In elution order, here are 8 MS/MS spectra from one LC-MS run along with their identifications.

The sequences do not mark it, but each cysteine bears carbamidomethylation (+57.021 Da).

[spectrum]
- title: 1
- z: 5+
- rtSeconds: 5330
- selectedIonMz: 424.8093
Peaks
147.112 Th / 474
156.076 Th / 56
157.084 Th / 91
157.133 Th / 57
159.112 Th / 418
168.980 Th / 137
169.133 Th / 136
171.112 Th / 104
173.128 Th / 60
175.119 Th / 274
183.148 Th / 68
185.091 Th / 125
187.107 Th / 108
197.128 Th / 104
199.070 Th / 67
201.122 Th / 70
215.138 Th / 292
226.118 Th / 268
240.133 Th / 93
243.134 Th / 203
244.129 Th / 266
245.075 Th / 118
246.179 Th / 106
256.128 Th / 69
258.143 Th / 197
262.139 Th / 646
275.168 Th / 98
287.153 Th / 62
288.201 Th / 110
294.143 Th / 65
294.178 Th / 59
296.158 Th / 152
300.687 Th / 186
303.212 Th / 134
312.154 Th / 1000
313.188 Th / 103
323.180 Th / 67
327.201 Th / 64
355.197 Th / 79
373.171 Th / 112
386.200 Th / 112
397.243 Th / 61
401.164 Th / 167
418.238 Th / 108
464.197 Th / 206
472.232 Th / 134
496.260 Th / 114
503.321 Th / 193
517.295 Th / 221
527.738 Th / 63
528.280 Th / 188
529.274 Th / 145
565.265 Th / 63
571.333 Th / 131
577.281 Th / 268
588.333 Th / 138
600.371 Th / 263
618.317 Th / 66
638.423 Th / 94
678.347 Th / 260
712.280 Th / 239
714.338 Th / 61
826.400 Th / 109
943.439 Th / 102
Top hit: VKDEFSVDKEASAHISDDK, high
Calculated monoisotopic mass: 2119.0069 Da
Interpreted peaks:
147.112  y1
262.139  y2
464.197  y4
577.281  y5
714.338  y6
943.439  y9
244.129  y2-H2O
527.738  y10-H2O 2+
373.171  int(KDE)

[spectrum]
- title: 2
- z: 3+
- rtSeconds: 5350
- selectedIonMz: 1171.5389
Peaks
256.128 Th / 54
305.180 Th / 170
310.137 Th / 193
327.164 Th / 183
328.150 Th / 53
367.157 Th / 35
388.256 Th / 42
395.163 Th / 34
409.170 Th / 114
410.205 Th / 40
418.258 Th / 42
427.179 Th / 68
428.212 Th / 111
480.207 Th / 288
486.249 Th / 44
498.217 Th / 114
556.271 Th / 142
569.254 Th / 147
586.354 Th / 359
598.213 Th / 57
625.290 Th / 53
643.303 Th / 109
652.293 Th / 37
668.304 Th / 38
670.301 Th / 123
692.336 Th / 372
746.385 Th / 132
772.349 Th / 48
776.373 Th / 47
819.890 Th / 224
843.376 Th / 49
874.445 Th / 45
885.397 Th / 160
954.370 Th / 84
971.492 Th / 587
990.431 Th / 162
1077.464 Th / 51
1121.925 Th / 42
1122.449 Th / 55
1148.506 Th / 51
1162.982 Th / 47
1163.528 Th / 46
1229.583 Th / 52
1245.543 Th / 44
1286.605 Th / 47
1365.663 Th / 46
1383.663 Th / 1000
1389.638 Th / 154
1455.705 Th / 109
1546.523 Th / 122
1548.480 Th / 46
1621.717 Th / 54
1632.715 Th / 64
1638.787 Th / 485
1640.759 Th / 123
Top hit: [Acetyl]-AEPSAATQSPSISSSSSGAEPSAPGGGGSPGACPALGTK, high
Calculated monoisotopic mass: 3511.6009 Da
Interpreted peaks:
305.180  y3
418.258  y4
586.354  y6
746.385  y7
874.445  y9
971.492  y10
486.249  y10 2+
1229.583  y14
1286.605  y15
1383.663  y16
692.336  y16 2+
1638.787  y19
819.890  y19 2+
427.179  b4
498.217  b5
569.254  b6
670.301  b7
885.397  b9
1365.663  y16-H2O
409.170  b4-H2O
480.207  b5-H2O
652.293  b7-H2O
256.128  int(PSA)
327.164  int(PSAA)
410.205  int(PSAPG)
428.212  int(PSAAT)
556.271  int(PSAATQ)

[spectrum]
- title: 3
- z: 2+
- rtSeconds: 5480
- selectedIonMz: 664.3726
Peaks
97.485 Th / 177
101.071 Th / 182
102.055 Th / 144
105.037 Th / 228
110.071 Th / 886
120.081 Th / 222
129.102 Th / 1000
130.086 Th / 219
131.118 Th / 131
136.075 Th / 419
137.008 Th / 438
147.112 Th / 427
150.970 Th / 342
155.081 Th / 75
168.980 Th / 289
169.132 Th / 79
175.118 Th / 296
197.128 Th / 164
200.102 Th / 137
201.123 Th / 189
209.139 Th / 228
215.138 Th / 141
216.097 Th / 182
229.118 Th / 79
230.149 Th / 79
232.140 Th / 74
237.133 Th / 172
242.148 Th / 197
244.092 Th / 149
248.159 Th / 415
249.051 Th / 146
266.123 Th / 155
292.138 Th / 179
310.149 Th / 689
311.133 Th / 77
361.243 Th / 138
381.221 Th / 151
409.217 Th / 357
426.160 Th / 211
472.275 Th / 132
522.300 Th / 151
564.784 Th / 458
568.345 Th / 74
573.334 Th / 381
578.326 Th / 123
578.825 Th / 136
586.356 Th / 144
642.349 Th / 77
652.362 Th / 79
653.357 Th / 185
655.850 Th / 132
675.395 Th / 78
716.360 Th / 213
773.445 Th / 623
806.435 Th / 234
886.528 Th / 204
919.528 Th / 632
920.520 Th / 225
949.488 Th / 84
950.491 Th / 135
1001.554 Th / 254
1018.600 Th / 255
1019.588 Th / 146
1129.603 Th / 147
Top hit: ATHVIMNSLITK, very high
Calculated monoisotopic mass: 1326.7330 Da | Source protein: Putative monooxygenase p33MONOX (KIAA1191, A0A1D5QAK4) | Taxon: Macaca mulatta
Interpreted peaks:
147.112  y1
248.159  y2
361.243  y3
675.395  y6
806.435  y7
919.528  y8
1018.600  y9
578.326  y10 2+
310.149  b3
409.217  b4
522.300  b5
129.102  y1-H2O
130.086  y1-NH3
230.149  y2-H2O
1001.554  y9-NH3
155.081  b2-H2O
292.138  b3-H2O
949.488  b9-H2O
381.221  a4
655.850  precursor-NH3 2+
110.071  imm. H
578.825  y10 2+ M+1

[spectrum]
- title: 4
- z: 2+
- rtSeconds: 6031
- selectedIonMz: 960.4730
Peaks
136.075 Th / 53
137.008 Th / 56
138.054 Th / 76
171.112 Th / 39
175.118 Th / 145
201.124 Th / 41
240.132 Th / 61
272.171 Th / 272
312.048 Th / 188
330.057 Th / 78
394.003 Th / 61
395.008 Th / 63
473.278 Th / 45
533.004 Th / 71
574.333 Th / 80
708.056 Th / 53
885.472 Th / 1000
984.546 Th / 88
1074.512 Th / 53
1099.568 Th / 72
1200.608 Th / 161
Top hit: GLLSDSM[Oxidation]TDVPVDTGVAAR, high
Calculated monoisotopic mass: 1918.9306 Da
Interpreted peaks:
175.118  y1
473.278  y5
574.333  y6
885.472  y9
984.546  y10
1099.568  y11
1200.608  y12
171.112  b2
201.124  int(LS)

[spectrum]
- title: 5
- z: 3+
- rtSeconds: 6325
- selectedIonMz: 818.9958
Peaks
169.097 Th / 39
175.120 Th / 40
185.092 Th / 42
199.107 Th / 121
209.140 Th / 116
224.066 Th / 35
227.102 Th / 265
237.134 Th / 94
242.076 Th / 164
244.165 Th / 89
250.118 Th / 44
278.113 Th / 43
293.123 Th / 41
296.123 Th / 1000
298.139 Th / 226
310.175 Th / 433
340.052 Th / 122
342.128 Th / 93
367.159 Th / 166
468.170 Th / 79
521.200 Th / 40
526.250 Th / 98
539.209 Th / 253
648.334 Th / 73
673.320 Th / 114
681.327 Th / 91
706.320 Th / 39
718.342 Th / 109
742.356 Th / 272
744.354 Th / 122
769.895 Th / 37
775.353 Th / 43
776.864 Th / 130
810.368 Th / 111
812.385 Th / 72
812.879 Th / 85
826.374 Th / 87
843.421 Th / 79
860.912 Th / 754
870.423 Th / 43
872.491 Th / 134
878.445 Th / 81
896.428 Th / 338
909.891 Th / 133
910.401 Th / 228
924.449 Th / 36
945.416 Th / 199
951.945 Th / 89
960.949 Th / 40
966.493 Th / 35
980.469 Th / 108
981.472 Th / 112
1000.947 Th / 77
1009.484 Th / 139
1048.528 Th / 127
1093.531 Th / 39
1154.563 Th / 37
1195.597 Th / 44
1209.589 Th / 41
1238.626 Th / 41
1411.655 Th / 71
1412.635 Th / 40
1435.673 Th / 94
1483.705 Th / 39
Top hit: DGS[Phospho]PEAPAS[Phospho]PEREEVAFSEYK, very high
Calculated monoisotopic mass: 2453.9665 Da
Interpreted peaks:
310.175  y2
526.250  y4
673.320  y5
744.354  y6
843.421  y7
1483.705  y12
742.356  y12 2+
909.891  y15 2+
945.416  y16 2+
340.052  b3
776.864  y13-H3PO4 2+
812.385  y14-H3PO4 2+
860.912  y15-H3PO4 2+
896.428  y16-H3PO4 2+
960.949  y17-H3PO4 2+
1009.484  y18-H3PO4 2+
242.076  b3-H3PO4
468.170  b5-H3PO4
539.209  b6-H3PO4
169.097  int(AP)
199.107  int(PE-CO)
227.102  int(PE)
298.139  int(PEA)
812.879  y14-H3PO4 2+ M+1
910.401  y15 2+ M+1

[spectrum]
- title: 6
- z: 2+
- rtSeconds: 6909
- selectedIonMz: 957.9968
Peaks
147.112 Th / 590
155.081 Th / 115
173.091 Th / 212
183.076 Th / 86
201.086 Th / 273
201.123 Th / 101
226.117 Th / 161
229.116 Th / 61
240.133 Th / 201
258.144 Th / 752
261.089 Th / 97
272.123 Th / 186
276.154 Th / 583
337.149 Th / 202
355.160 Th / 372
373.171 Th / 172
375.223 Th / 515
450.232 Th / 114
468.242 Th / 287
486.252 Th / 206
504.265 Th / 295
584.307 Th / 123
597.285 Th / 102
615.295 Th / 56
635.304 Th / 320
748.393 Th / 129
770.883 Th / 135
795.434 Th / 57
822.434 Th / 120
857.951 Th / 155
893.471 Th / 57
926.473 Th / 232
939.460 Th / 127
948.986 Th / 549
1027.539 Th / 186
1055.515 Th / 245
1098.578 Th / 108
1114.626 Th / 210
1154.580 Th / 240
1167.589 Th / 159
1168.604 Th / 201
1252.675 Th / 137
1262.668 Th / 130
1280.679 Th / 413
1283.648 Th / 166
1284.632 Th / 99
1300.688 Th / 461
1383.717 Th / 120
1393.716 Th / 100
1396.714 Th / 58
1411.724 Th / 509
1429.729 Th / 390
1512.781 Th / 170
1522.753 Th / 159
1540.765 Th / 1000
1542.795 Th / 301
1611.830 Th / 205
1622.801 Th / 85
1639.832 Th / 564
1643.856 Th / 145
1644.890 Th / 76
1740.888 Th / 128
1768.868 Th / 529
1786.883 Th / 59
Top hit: EAATLEGERPLLMEVEK, very high
Calculated monoisotopic mass: 1913.9768 Da
Interpreted peaks:
147.112  y1
276.154  y2
375.223  y3
504.265  y4
635.304  y5
748.393  y6
1114.626  y9
1300.688  y11
1429.729  y12
1643.856  y14
822.434  y14 2+
857.951  y15 2+
893.471  y16 2+
201.086  b2
272.123  b3
373.171  b4
486.252  b5
615.295  b6
1167.589  b11
584.307  b11 2+
1280.679  b12
1411.724  b13
1540.765  b14
770.883  b14 2+
1639.832  b15
1768.868  b16
258.144  y2-H2O
183.076  b2-H2O
355.160  b4-H2O
468.242  b5-H2O
597.285  b6-H2O
1262.668  b12-H2O
1393.716  b13-H2O
1522.753  b14-H2O
1622.801  b15-NH3
173.091  a2
1383.717  a13
1611.830  a15
1740.888  a16
948.986  precursor-H2O 2+
201.123  int(EV-CO)
229.116  int(EV)
261.089  int(ME)

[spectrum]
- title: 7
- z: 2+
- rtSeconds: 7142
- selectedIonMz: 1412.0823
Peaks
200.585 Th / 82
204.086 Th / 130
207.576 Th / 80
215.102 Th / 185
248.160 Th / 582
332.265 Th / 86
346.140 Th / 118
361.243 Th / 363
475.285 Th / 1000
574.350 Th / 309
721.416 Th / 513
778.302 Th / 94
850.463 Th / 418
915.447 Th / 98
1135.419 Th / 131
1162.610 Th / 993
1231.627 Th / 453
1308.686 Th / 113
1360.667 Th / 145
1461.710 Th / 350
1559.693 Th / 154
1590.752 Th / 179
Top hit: DVMSDETNNEETES[Phospho]PSQEFVNITK, very high
Calculated monoisotopic mass: 2822.1477 Da
Interpreted peaks:
248.160  y2
361.243  y3
475.285  y4
574.350  y5
721.416  y6
850.463  y7
1162.610  y10
1559.693  y13
215.102  b2
346.140  b3
1135.419  b10
1231.627  y11-H3PO4
1360.667  y12-H3PO4
1461.710  y13-H3PO4
1590.752  y14-H3PO4

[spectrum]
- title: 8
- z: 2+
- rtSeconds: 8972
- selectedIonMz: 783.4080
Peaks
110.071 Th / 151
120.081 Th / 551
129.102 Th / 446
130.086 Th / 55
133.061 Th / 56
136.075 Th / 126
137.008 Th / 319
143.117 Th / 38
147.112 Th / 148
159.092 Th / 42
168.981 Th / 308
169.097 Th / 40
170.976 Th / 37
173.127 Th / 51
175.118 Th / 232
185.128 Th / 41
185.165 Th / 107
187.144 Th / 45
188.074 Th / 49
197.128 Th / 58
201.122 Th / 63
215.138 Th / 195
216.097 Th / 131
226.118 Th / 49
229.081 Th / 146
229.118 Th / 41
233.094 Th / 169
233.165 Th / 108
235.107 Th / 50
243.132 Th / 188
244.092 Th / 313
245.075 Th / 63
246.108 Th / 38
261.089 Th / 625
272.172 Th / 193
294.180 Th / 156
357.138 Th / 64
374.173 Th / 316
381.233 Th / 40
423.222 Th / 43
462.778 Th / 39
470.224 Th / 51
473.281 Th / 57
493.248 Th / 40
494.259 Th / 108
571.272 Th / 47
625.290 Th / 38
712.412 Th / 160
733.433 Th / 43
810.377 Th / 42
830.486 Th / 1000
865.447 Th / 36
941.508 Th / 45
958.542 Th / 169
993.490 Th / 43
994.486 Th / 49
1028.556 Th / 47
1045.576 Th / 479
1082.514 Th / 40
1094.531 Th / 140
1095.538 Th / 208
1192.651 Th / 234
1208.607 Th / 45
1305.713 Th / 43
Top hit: MELFSQPFIQAVR, very high
Calculated monoisotopic mass: 1564.8072 Da
Interpreted peaks:
175.118  y1
473.281  y4
733.433  y6
830.486  y7
958.542  y8
1045.576  y9
1192.651  y10
261.089  b2
374.173  b3
941.508  y8-NH3
1028.556  y9-NH3
233.094  a2
215.138  int(EL-CO)
216.097  int(SQ)
226.118  int(QP)
235.107  int(FS)
243.132  int(EL)
120.081  imm. F

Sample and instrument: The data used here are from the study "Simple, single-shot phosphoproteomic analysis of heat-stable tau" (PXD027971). Species listed for the study: Macaca mulatta and Rattus norvegicus. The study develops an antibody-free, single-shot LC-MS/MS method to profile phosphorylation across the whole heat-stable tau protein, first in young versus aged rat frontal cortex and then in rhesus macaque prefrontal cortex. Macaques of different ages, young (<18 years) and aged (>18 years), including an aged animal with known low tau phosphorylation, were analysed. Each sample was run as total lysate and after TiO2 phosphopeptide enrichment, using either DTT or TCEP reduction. Sample conditions: material: dorsolateral prefrontal cortex; time: 15.5 years of age; age group: young; extract: heat-stable fraction, total lysate (unenriched). The enzyme used for digestion was trypsin. Instrument of acquisition: Q Exactive.